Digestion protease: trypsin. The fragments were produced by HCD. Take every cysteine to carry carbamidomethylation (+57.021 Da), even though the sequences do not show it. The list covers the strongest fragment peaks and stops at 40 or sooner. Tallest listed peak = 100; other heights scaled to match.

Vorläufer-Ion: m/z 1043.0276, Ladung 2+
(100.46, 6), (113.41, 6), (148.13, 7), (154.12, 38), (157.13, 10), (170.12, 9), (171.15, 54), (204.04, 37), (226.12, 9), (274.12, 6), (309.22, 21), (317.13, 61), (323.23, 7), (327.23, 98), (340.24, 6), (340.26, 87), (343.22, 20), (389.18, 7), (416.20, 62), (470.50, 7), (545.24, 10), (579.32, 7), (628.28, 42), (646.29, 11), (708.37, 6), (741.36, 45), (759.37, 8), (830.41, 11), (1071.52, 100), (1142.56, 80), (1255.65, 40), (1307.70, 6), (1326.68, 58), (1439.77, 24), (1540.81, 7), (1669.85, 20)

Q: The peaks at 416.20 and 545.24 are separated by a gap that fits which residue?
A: Observed difference: 129.04. Matching residue: glutamate (E). Residue mass: 129.04.

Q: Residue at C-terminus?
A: Residue: arginine (R).

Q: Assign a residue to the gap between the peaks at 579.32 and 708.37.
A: A difference of 129.05 is observed; it matches glutamate (E), residue mass 129.04.

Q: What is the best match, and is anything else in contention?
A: (carb)-CLVETLALAPHEEYIQR [90%]

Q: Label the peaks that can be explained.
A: 579.32 y4, 708.37 y5, 1071.52 y8, 1142.56 y9, 1255.65 y10, 1326.68 y11, 1439.77 y12, 1540.81 y13, 1669.85 y14, 204.04 b1, 317.13 b2, 416.20 b3, 545.24 b4, 646.29 b5, 759.37 b6, 830.41 b7, 628.28 b5-18, 741.36 b6-18

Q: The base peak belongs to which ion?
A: The identity of the m/z 1071.52 peak is y8: the last 8 residues (PHEEYIQR), charge 1+.

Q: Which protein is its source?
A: Protein O-mannosyl-transferase TMTC3 (Tmtc3, Q8BRH0), residues 798 to 814.